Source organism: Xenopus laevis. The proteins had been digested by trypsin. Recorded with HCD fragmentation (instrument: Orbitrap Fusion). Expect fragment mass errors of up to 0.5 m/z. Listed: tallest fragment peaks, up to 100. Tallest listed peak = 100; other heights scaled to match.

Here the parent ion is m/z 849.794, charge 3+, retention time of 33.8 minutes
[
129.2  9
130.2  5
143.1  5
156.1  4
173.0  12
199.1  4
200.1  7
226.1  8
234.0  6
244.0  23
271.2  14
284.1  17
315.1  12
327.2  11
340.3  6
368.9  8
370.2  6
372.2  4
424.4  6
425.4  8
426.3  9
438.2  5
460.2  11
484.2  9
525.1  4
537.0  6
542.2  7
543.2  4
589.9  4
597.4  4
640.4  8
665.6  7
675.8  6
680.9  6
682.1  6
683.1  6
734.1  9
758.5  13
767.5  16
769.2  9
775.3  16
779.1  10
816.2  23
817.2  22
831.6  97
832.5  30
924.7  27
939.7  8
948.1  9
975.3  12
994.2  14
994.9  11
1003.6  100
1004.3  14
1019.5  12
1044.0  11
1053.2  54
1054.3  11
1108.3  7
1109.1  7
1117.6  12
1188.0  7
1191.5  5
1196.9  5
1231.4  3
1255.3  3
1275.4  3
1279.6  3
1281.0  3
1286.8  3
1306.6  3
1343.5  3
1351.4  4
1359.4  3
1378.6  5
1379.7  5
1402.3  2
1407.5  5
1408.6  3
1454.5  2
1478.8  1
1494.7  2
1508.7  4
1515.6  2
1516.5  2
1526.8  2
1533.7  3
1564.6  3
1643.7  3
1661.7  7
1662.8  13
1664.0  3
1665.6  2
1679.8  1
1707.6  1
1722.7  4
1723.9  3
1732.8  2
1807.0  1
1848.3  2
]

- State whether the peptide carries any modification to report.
  No modifications to list.

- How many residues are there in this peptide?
  Residue count: 25.

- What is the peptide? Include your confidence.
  {"TAAAQVGTSVPGSNTQNRPIITVHK": "99%"}

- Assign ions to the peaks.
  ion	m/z
y1-H2O	129.2
b2	173.0
b3-H2O	226.1
b3	244.0
y2	284.1
b4	315.1
b5-H2O	425.4
b5-NH3	426.3
y4	484.2
b6-NH3	525.1
b6	542.2
y5	597.4
b9-H2O or y22(3+)	769.2
y24(3+)	816.2
y15(2+)	831.6
y17(2+)	924.7
y18(2+)	975.3
y19-H2O(2+) or y19-NH3(2+)	994.9
y19(2+)	1003.6
y20-H2O(2+)	1044.0
y20(2+)	1053.2
y23(2+)	1188.0
y11	1306.6
y14	1564.6

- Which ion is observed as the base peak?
  m/z: 1003.6 | Ion: y19(2+) | Description: the last 19 residues (GTSVPGSNTQNRPIITVHK), charge 2+

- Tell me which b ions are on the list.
  b2, b3, b4 and b6.

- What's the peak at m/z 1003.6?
  The ion y19(2+) accounts for m/z 1003.6: the last 19 residues (GTSVPGSNTQNRPIITVHK), charge 2+.